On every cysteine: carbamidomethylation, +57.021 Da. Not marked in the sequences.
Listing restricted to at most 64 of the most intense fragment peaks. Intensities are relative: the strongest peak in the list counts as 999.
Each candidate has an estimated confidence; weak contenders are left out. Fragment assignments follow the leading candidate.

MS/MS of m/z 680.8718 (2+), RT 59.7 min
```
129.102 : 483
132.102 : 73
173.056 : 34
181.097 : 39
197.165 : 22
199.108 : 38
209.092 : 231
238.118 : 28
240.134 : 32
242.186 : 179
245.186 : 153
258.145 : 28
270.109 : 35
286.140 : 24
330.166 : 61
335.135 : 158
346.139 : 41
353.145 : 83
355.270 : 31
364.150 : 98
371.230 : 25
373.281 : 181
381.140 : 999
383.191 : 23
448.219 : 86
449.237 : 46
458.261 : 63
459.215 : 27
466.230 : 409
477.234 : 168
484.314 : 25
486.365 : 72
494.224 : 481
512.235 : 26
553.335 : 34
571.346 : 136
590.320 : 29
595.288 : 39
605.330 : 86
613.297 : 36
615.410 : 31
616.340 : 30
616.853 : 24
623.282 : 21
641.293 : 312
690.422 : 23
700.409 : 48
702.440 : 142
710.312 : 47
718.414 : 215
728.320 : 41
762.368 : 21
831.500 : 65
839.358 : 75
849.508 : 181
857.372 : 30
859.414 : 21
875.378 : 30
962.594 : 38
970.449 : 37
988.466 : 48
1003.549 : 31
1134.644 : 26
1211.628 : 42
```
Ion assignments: {"y1": 132.102, "GD internal": 173.056, "a2": 199.108, "b2-18": 209.092, "LK internal": 242.186, "y2": 245.186, "PGD internal": 270.109, "GDI internal": 286.140, "SEL internal": 330.166, "FSE-18 internal": 346.139, "y3-18": 355.270, "FSE internal": 364.150, "ELK internal": 371.230, "y3": 373.281, "b4-18": 381.140, "PGDI internal": 383.191, "SELK internal": 458.261, "IFSE internal": 477.234, "ELKI internal": 484.314, "y4": 486.365, "b5-18": 494.224, "b5": 512.235, "y5": 615.410, "b6-18": 641.293, "y6": 702.440, "b7-18": 728.320, "y7-18": 831.500, "y7": 849.508, "b8-18": 857.372, "b8": 875.378, "y8": 962.594, "b9-18": 970.449, "b9": 988.466, "y10": 1134.644, "b11-18": 1211.628}
What it could be:
1. EPGDIFSELKIL | 0.99
Mods: none
Chemical formula: C63H101N13O20
Theoretical neutral mass: 1359.7286 Da
Error: +0.3 ppm

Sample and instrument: Experimental condition: run type: standard. The experiment used HCD for fragmentation. Origin: chemical peptide synthesis.